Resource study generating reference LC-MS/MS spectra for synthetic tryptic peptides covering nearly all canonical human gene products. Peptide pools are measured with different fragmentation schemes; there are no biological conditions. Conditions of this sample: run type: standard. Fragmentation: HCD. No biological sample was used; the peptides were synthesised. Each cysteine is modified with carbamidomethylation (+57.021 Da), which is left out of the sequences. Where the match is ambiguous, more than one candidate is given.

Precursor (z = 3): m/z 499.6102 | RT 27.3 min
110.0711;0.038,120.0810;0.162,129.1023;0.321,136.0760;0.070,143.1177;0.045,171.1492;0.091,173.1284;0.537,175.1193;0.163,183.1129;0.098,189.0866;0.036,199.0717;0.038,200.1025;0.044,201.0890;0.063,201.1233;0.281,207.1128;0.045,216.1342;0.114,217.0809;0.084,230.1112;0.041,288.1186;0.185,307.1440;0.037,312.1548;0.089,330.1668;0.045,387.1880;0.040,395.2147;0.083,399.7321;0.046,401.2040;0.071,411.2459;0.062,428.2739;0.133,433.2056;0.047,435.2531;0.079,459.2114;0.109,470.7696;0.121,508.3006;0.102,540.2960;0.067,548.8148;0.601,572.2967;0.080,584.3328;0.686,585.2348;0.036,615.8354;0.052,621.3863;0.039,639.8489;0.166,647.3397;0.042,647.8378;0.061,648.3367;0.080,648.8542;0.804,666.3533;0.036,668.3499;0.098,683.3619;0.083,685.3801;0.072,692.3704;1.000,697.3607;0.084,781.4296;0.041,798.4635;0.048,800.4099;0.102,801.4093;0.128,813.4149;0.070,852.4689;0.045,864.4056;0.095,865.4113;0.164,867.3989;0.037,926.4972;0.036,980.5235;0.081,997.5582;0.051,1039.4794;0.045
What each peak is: y1+ +R (175.1193) | y3+ +PR (428.2739) | y5+ +QE (685.3801) | y6+ +L (798.4635) | y6++ (399.7321) | y7++ +A (435.2531) | y8++ +A (470.7696) | y9+ +G (997.5582) | y10++ +V (548.8148) | y11++ +A (584.3328) | y12++ +E (648.8542) | y13++ +S (692.3704) | b2+ +LS (201.1233) | b3+ +E (330.1668) | b4+ +A (401.2040) | y3-NH3+ (411.2459) | y4-NH3+ (540.2960) | y5-NH3+ (668.3499) | y6-NH3+ (781.4296) | y7-NH3+ (852.4689) | y9-NH3+ (980.5235) | y12-H2O++ (639.8489) | y13-H2O++ (683.3619) | b2-H2O+ (183.1129) | b3-H2O+ (312.1548) | a2+ (173.1284) | SE-CO internal (189.0866) | SE-H2O internal (199.0717) | GAA internal (200.1025) | EA internal (201.0890) | SE internal (217.0809) | SEA internal (288.1186) | SEAV internal (387.1880)
Call: LSEAVGAALQEPRR (confidence 99%)
Modifications: none
Formula: C63H109N21O21
Calculated mass: 1495.8107 Da
Precursor error: -1.3 ppm
Share of listed intensity explained: 71%
Backbone bonds with an ion: 11 of 13
Order not fixed by the main ion series: Q10-E11, P12-R13